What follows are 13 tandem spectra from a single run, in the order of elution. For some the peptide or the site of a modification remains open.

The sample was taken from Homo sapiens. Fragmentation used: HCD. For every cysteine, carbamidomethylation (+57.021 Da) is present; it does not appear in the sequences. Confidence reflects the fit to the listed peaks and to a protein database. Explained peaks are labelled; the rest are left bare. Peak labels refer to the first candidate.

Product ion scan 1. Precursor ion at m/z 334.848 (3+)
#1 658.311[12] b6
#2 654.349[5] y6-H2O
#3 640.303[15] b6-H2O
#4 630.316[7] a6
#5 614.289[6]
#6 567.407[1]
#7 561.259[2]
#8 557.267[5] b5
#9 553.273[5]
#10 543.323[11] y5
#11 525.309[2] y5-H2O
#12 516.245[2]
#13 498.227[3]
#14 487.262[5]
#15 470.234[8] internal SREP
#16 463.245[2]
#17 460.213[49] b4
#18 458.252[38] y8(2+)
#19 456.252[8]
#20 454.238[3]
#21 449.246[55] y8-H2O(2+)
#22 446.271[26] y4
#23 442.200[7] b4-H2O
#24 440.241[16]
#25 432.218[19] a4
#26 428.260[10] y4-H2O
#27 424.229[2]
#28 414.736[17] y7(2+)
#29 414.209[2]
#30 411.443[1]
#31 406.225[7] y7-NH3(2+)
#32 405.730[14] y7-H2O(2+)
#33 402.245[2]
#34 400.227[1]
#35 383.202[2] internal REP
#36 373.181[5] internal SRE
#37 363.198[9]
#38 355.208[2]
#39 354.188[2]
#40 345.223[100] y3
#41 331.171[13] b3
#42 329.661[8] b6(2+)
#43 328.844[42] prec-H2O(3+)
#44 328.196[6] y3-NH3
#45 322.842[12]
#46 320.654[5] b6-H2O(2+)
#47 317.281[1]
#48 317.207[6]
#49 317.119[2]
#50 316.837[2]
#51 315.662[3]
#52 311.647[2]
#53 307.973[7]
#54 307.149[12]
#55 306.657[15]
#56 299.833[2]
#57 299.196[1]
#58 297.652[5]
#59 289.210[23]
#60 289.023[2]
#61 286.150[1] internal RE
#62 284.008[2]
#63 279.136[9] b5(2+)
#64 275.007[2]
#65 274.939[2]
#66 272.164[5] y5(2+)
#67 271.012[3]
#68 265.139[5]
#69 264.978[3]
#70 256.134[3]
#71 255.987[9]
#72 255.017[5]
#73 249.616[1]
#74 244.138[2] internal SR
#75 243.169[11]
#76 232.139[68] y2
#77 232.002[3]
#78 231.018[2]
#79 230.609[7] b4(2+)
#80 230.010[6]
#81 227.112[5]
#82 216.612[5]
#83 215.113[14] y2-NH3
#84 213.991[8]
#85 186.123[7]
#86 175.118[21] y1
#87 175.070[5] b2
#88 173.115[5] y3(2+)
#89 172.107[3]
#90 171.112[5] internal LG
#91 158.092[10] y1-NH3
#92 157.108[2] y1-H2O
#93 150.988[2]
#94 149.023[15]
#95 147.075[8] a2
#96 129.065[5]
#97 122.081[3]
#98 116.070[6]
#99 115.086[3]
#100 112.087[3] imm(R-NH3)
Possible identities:
1) SSREPTLGR, probability 99%
Protein: Secretagogin (SCGN, O76038)
Position in protein: 3-11
Protein's organism: Homo sapiens
Observed mass: 1001.522 Da

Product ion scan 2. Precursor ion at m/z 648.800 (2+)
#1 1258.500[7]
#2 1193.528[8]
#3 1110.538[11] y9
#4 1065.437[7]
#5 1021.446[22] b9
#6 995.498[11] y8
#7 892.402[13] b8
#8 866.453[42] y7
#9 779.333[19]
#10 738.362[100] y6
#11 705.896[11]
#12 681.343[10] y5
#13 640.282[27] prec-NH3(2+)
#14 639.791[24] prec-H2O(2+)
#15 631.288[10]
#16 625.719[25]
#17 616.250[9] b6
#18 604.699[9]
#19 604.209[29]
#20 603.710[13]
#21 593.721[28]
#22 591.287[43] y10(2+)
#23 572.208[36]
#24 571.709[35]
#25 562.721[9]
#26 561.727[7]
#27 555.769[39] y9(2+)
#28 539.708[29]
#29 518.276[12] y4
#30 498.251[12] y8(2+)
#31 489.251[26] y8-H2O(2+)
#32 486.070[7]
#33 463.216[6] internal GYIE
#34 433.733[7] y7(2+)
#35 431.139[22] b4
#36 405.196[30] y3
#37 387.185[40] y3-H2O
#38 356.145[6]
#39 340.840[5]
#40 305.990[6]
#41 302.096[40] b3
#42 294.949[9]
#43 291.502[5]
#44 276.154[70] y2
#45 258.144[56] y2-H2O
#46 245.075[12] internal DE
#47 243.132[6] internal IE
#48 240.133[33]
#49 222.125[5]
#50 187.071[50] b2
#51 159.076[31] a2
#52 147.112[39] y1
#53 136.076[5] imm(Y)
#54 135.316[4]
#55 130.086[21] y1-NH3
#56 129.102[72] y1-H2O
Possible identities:
1) DADEKGYIEEK, probability 99%
Protein: Secretagogin (SCGN, O76038)
Position in protein: 25-35
Protein's organism: Homo sapiens
Observed mass: 1295.585 Da

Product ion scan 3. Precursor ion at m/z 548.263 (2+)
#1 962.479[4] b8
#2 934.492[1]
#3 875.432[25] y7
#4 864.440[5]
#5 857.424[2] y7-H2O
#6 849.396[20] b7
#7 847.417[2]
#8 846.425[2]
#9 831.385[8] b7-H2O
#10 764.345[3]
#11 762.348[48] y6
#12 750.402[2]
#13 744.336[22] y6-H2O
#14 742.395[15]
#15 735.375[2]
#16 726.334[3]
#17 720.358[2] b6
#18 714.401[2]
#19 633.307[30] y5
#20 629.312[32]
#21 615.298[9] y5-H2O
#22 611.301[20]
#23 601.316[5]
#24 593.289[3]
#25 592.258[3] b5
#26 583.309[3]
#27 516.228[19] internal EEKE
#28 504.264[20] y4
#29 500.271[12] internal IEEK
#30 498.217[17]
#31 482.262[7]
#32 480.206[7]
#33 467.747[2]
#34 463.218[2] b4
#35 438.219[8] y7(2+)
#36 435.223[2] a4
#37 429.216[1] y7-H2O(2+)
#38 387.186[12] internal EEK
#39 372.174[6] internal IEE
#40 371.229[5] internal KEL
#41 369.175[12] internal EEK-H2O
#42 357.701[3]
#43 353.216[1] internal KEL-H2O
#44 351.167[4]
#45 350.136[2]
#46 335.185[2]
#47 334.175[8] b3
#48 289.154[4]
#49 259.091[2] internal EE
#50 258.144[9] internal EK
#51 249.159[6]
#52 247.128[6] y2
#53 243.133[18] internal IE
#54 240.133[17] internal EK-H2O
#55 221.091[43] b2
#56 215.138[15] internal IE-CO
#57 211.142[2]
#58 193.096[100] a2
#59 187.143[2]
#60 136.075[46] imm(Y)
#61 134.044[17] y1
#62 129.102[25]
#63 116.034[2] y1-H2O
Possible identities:
1) GYIEEKELD, probability 99%
Protein: Secretagogin (SCGN, O76038)
Position in protein: 30-38
Protein's organism: Homo sapiens
Observed mass: 1094.511 Da

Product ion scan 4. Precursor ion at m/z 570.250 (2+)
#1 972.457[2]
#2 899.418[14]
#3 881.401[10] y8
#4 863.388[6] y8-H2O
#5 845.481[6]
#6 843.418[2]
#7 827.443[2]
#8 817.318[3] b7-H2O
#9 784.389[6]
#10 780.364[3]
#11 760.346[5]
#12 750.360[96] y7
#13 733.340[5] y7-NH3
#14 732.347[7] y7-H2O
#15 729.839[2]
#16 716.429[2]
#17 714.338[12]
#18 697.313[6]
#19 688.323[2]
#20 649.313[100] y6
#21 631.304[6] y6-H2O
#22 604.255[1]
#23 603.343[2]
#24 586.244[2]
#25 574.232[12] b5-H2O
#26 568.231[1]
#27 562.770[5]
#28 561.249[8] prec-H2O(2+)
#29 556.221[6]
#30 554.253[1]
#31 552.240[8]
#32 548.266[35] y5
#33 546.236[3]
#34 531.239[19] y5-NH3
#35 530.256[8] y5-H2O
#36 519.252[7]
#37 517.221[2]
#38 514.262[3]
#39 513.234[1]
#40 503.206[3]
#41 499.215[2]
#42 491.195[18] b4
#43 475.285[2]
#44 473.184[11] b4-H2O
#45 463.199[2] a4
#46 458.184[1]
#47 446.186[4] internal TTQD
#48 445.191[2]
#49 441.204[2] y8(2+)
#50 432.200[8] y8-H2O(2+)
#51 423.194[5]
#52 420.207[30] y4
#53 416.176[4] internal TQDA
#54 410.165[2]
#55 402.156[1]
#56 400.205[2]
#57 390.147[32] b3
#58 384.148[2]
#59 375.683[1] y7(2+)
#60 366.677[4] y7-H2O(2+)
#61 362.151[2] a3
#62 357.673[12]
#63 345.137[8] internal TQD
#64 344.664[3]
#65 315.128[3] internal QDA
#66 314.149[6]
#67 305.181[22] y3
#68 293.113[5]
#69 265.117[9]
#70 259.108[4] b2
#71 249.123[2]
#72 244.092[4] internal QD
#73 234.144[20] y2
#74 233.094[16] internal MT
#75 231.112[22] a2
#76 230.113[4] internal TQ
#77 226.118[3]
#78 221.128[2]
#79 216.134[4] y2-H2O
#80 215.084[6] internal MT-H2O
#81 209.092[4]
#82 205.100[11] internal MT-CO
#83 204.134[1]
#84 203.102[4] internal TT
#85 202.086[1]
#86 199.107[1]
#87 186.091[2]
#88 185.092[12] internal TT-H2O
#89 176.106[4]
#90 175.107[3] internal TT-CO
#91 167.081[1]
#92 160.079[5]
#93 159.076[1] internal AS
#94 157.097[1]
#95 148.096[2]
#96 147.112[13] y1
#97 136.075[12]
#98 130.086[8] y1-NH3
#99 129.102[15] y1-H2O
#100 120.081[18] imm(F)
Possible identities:
1) (pyro)-QFMTTQDASK, probability 90%
Protein: Secretagogin (SCGN, O76038)
Position in protein: 65-74
Protein's organism: Homo sapiens
Observed mass: 1138.485 Da

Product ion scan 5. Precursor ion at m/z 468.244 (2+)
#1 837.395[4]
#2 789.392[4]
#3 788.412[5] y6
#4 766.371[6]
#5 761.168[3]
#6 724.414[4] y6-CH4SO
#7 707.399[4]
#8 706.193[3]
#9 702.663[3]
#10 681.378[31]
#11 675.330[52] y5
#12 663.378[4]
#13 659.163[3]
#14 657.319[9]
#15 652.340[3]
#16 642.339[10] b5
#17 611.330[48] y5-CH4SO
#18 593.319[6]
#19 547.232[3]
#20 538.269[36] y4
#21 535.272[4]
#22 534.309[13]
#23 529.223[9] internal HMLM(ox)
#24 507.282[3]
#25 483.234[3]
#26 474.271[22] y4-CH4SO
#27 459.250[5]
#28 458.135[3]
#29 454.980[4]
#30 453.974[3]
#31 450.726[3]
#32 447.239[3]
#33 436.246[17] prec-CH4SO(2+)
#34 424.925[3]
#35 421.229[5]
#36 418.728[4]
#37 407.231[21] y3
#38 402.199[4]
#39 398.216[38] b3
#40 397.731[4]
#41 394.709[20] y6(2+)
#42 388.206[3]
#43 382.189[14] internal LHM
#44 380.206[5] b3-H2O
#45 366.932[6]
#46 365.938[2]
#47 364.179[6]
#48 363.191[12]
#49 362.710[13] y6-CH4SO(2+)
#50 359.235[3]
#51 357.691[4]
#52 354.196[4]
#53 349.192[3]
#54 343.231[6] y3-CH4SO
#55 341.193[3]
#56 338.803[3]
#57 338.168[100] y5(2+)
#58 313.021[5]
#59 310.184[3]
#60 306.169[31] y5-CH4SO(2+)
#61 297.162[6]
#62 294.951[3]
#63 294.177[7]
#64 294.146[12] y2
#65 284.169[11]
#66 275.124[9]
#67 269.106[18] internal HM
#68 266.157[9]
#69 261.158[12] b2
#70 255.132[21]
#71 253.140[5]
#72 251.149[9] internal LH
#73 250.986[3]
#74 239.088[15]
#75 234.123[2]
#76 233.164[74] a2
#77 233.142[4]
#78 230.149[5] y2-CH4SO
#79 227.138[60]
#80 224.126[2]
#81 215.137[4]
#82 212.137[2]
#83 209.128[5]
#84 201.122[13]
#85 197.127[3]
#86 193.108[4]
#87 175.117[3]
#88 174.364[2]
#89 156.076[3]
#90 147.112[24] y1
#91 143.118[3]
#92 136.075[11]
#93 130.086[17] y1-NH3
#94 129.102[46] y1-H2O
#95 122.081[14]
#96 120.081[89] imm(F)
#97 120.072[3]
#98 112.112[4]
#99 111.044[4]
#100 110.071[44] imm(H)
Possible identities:
1) FLHMLM(ox)K, probability 99%
Protein: Secretagogin (SCGN, O76038)
Position in protein: 41-47
Protein's organism: Homo sapiens
Observed mass: 934.473 Da

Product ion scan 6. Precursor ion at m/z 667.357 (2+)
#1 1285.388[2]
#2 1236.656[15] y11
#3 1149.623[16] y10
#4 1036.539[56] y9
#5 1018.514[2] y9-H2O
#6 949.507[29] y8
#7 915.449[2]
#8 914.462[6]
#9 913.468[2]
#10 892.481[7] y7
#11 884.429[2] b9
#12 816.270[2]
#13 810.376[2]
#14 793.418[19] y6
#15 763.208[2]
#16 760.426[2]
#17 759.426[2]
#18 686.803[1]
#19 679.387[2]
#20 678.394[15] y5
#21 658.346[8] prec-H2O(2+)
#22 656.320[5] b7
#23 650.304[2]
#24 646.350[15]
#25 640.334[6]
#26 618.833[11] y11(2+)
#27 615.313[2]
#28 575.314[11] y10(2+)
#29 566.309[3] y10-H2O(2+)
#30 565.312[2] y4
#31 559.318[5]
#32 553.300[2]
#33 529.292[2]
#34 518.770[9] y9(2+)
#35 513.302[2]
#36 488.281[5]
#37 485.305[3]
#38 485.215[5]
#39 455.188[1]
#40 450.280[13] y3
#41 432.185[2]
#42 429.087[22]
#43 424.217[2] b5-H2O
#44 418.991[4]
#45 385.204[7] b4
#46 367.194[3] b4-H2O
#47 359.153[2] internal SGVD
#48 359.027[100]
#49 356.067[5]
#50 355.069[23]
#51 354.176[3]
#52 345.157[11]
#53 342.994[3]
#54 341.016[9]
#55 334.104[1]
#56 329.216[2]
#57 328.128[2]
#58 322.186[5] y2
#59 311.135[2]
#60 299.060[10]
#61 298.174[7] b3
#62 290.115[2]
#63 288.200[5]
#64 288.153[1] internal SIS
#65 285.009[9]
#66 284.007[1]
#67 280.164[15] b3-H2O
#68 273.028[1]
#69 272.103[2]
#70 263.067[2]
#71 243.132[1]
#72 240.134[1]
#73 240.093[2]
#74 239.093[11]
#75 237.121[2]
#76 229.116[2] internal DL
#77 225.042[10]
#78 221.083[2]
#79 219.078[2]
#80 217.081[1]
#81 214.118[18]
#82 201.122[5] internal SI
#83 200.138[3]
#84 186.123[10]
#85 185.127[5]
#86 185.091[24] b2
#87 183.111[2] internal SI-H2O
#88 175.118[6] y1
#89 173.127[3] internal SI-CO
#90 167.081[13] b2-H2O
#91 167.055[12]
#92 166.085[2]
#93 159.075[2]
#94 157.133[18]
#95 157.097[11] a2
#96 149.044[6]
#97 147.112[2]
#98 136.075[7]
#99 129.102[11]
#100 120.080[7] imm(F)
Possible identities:
1) PSISGVDLDKFR, probability 99%
Protein: Secretagogin (SCGN, O76038)
Position in protein: 235-246
Protein's organism: Homo sapiens
Observed mass: 1332.699 Da

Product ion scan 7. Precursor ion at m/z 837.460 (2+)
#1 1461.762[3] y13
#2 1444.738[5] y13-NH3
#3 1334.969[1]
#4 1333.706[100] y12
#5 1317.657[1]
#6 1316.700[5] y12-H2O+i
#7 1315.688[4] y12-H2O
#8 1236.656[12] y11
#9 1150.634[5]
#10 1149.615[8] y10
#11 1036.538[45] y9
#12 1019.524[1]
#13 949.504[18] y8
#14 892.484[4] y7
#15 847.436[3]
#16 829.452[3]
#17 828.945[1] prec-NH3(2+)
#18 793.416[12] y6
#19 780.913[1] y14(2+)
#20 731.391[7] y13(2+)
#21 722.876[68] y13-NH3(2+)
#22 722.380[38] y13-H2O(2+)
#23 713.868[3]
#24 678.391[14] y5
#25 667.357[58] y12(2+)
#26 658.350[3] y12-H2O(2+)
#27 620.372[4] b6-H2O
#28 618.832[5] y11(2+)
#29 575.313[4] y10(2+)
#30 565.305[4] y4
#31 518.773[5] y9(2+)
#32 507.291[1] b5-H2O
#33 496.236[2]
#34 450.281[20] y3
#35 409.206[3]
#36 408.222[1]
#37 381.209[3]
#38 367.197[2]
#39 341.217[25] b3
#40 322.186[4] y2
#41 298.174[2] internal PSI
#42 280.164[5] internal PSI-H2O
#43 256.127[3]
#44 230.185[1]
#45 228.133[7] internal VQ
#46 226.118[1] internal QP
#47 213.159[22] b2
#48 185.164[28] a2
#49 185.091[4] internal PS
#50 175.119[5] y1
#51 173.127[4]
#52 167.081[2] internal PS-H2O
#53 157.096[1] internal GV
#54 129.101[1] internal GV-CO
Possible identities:
1) LVQPSISGVDLDKFR, probability 99%
Protein: Secretagogin (SCGN, O76038)
Position in protein: 232-246
Protein's organism: Homo sapiens
Observed mass: 1672.905 Da

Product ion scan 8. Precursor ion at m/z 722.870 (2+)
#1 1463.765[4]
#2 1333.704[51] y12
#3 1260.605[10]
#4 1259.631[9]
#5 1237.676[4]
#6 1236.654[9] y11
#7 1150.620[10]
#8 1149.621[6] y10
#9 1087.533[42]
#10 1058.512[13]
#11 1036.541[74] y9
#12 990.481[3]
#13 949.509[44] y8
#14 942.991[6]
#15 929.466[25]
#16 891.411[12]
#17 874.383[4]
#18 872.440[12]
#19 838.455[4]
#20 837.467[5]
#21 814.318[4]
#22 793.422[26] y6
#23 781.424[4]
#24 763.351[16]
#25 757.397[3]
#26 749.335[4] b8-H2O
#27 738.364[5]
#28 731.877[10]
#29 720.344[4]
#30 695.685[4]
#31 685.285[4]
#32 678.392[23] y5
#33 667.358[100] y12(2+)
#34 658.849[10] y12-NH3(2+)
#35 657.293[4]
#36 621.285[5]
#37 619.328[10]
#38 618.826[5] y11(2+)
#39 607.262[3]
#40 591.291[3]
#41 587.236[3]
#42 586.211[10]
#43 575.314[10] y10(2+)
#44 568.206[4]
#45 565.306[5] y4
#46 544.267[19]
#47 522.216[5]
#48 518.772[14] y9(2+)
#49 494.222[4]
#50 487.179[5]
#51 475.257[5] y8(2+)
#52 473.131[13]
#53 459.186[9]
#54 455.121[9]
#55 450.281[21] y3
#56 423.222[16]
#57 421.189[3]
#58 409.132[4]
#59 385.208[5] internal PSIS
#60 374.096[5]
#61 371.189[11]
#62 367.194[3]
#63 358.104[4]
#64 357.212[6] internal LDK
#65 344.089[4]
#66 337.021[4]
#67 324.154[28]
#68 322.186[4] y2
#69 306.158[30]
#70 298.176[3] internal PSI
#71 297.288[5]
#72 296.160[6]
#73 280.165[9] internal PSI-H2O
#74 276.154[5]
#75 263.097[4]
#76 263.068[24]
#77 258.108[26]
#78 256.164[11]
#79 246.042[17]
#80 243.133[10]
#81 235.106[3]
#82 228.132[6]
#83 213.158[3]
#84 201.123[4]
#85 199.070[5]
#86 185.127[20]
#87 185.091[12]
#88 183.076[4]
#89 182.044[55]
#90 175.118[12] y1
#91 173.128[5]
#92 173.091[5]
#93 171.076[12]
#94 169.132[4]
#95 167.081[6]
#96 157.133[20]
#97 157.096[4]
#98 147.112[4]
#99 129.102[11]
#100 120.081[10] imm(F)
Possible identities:
1) (pyro)-QPSISGVDLDKFR, probability 99%
Protein: Secretagogin (SCGN, O76038)
Position in protein: 234-246
Protein's organism: Homo sapiens
Observed mass: 1443.725 Da

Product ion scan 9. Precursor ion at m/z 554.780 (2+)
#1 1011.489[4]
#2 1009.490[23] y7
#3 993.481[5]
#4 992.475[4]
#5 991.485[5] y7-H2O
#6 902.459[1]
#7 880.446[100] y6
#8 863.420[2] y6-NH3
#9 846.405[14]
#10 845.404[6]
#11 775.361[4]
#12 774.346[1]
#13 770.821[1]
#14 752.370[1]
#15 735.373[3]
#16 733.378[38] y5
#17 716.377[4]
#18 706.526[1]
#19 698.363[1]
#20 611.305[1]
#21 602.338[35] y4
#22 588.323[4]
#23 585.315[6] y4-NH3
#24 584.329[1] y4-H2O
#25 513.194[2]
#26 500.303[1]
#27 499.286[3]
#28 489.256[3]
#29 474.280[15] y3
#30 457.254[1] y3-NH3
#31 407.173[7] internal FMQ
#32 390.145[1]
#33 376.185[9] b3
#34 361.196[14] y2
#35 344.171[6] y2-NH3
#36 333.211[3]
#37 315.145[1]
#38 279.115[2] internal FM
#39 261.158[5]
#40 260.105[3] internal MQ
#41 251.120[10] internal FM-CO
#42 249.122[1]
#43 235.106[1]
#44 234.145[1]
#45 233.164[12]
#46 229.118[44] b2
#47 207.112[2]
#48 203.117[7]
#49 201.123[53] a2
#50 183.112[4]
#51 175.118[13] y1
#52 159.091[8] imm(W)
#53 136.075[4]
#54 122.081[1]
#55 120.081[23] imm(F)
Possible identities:
1) VEFMQIWR, probability 99%
Protein: Secretagogin (SCGN, O76038)
Position in protein: 108-115
Protein's organism: Homo sapiens
Observed mass: 1107.545 Da

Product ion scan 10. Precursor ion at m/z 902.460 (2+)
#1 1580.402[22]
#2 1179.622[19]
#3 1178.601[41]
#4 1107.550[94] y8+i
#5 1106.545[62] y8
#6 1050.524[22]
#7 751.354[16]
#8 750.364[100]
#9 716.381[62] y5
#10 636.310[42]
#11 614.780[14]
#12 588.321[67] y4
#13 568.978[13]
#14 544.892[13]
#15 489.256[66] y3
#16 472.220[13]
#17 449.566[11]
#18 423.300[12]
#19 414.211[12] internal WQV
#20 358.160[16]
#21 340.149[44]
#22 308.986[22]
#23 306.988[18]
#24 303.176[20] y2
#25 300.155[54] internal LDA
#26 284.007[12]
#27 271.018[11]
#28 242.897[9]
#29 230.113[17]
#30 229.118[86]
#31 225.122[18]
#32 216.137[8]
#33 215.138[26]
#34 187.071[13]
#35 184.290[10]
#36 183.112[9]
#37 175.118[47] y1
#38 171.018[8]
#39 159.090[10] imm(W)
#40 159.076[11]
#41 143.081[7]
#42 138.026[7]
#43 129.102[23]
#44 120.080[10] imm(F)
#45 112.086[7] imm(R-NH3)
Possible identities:
1) LGRLDAAGFWQVWQR via the M+1 peak, probability 50%
2) LGRLDAAGFWQ(deam)VWQR, probability 35%
Either deamidation, or the instrument picked a heavier isotope.
Protein: Secretagogin (SCGN, O76038)
Position in protein: 9-23
Protein's organism: Homo sapiens
Observed mass: 1802.905 Da (M+1 peak)

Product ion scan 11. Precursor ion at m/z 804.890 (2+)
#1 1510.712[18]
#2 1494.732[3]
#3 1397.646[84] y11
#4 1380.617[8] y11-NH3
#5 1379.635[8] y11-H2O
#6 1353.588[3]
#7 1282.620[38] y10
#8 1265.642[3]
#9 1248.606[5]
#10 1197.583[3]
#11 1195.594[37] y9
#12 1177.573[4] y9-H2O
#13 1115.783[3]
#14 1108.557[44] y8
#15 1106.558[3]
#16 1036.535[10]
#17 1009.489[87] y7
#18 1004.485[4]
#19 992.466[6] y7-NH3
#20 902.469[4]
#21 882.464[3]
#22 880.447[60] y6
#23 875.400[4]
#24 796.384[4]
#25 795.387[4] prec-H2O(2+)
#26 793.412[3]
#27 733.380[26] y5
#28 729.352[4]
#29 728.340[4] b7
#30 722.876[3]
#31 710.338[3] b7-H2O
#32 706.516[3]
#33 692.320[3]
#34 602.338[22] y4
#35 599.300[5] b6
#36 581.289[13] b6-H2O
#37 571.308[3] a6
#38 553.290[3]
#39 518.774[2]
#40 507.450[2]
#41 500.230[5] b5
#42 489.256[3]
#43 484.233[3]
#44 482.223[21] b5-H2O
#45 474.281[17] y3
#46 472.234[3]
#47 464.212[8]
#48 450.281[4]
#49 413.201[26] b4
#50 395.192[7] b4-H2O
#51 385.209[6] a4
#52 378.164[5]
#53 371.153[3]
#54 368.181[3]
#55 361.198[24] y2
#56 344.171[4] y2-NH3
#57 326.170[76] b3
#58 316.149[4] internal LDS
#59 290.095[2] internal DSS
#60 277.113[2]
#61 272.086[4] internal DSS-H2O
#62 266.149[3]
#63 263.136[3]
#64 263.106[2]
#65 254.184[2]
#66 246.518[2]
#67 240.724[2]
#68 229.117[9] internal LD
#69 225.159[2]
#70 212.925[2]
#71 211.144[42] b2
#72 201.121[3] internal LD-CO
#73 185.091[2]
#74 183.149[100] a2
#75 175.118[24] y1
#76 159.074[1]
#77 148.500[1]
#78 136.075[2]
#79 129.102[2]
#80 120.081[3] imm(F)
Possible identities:
1) PLDSSVEFMQIWR via the M+1 peak, probability 90%
Protein: Secretagogin (SCGN, O76038)
Position in protein: 103-115
Protein's organism: Homo sapiens
Observed mass: 1607.765 Da (M+1 peak)

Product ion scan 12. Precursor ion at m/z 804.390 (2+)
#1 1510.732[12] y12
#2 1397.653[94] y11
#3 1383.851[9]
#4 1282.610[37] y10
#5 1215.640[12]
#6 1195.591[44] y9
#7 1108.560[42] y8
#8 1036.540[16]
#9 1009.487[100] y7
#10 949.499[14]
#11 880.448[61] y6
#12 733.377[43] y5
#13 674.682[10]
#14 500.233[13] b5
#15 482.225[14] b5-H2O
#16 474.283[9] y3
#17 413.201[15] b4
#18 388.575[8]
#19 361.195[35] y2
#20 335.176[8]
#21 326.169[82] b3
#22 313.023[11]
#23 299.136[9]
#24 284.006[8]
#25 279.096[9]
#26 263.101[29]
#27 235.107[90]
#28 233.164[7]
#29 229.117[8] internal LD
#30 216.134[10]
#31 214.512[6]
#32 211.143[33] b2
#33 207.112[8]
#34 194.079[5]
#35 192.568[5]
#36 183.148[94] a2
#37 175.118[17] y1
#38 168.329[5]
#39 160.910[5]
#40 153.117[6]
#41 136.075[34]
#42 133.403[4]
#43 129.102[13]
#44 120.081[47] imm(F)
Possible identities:
1) PLDSSVEFMQIWR, probability 90%
Protein: Secretagogin (SCGN, O76038)
Position in protein: 103-115
Protein's organism: Homo sapiens
Observed mass: 1606.765 Da

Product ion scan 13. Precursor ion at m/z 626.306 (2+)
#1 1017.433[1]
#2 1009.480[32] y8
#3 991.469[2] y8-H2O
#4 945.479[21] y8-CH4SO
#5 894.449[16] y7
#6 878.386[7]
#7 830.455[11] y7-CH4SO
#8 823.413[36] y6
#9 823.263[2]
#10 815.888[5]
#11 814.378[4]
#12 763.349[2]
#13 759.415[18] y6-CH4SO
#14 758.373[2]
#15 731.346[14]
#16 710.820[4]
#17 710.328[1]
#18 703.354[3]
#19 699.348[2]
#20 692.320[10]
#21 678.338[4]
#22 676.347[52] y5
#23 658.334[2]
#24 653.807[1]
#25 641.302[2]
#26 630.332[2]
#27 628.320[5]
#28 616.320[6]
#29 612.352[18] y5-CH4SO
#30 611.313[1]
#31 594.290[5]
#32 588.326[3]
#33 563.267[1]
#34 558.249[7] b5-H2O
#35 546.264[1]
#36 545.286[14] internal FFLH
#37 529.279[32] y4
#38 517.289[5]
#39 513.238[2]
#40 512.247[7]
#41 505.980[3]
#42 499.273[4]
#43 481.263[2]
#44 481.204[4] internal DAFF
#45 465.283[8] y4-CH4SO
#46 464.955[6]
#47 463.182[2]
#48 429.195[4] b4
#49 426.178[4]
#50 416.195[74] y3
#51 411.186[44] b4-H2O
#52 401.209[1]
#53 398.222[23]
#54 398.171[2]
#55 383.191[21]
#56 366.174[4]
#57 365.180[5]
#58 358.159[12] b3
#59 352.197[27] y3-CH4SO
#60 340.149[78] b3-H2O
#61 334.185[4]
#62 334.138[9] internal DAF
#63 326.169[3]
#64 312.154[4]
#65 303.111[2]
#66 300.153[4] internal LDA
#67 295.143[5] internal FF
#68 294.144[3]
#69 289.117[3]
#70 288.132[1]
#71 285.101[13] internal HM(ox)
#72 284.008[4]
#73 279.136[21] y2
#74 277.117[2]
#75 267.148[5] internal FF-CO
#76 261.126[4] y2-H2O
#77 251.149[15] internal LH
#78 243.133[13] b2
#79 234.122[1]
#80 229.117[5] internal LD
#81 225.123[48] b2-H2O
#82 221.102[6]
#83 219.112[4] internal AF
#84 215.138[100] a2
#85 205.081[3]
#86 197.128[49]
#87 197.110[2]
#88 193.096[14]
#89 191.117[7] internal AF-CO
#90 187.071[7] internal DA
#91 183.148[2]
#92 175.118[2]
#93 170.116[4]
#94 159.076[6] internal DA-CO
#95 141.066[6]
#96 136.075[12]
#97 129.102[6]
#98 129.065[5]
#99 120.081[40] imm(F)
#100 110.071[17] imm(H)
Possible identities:
1) ELDAFFLHM(ox)L, probability 99%
Protein: Secretagogin (SCGN, O76038)
Position in protein: 36-45
Protein's organism: Homo sapiens
Observed mass: 1250.597 Da